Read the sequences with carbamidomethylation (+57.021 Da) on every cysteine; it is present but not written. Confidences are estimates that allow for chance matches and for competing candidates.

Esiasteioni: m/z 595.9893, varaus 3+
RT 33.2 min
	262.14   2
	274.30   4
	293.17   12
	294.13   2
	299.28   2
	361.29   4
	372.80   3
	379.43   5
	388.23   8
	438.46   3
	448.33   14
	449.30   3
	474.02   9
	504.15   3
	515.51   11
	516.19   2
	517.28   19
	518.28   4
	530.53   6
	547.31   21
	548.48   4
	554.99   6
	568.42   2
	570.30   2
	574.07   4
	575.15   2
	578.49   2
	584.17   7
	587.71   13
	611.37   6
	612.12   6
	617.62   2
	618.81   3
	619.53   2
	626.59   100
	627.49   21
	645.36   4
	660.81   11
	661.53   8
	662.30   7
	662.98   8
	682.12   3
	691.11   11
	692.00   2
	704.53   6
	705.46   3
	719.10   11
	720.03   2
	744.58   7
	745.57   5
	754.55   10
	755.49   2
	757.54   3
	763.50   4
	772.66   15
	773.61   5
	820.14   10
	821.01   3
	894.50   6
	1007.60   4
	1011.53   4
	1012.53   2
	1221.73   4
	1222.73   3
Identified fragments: {"626.59": "y11++", "547.31": "y5", "517.28": "b4-H2O", "772.66": "y13++", "448.33": "y4", "515.51": "b8++ or y13+++", "660.81": "b11-H2O++ or y6", "691.11": "y12++", "820.14": "y14-H2O++", "388.23": "b3-H2O", "379.43": "y7++", "361.29": "y3", "518.28": "b4-H2O iso1", "1221.73": "b10-H2O", "1007.60": "y9", "274.30": "y5++", "1011.53": "b8-H2O", "548.48": "y5 iso1", "449.30": "y4 iso1", "757.54": "y7", "1222.73": "b10-H2O iso1", "1012.53": "b8-H2O iso1", "262.14": "y2"}
Top candidate: EIYEPFHLPIVSVSR
Confidence: confident
Calculated monoisotopic mass: 1784.9461 Da | Precursor error: -0.0 ppm | Matched intensity: 56% | Cleavages seen: 9 of 14 | Source protein: UDP-glucose 6-dehydrogenase (B2M23_18690, A0AAC9W4R6) | Residues: 184-198 | Protein's organism: Eubacterium limosum

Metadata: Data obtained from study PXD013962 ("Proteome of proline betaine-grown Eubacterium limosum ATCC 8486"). The material is from Eubacterium limosum. Sample conditions: strain: ATCC 8486; material: cells; medium: defined medium with 50 mM proline betaine; treatment: growth substrate proline betaine. Digestion was done with trypsin. What were the spectra measured on? Orbitrap Fusion. MS2 resolution: low (0.5 m/z tolerance).